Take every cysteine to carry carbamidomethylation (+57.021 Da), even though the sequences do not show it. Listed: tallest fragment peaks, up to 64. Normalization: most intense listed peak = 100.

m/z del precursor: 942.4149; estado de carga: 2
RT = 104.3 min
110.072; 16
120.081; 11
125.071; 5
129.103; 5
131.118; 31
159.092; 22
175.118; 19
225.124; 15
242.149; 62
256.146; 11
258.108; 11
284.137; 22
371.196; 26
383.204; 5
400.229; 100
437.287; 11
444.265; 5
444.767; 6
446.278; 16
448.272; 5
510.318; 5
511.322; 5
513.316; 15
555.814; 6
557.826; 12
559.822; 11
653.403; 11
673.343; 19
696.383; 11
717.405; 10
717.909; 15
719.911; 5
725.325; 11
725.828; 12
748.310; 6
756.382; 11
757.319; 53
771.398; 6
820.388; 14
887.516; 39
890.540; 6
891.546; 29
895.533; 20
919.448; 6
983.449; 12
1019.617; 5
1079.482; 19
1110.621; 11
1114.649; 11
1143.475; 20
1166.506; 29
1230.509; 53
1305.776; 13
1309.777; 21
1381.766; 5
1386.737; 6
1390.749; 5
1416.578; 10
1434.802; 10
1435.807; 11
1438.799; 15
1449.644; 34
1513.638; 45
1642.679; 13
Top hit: LQEPWSCYM[Oxidation]CLPQR
Confidence: 99%
Chemical formula: C81H122N22O24S3
Precursor mass error: -0.6 ppm
Matched intensity: 62%
Bonds covered: 11 of 13
Protein's organism: Homo sapiens
Observed mass: 1882.815 Da
Order not fixed by the main ion series: L1-Q2, P12-Q13
Explained peaks:
ion	m/z
W immonium	159.092
y1	175.118
b2-NH3	225.124
b2	242.149
internal PW-CO	256.146
internal QE	258.108
internal PW	284.137
b3	371.196
y3-NH3	383.204
y3	400.229
y4	513.316
y5	673.343
y11-CH4SO²⁺	725.325
y11-CH4SO²⁺+i	725.828
y11-H2O²⁺	748.310
y6-CH4SO	756.382
y11²⁺	757.319
y6	820.388
y7-CH4SO	919.448
y7	983.449
y8-CH4SO	1079.482
y8	1143.475
y9-CH4SO	1166.506
y9	1230.509
y10	1416.578
y11-CH4SO	1449.644
y11	1513.638
y12	1642.679

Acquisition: The sample under study is from Homo sapiens. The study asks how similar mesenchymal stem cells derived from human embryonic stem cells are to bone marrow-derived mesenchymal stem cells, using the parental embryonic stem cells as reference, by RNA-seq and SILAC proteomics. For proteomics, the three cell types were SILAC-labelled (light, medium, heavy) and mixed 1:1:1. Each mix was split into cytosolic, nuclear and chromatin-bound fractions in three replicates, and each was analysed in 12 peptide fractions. Conditions of this sample: material: cultured cells; method: SILAC triplex (light, medium, heavy), Q Exactive HCD DDA; mixed cell types: embryonic stem cells, embryonic stem cell-derived MSC, bone marrow-derived MSC; extract: chromatin-bound protein fraction; fraction: 6. Protease for the digest: trypsin. Fragmentation | HCD.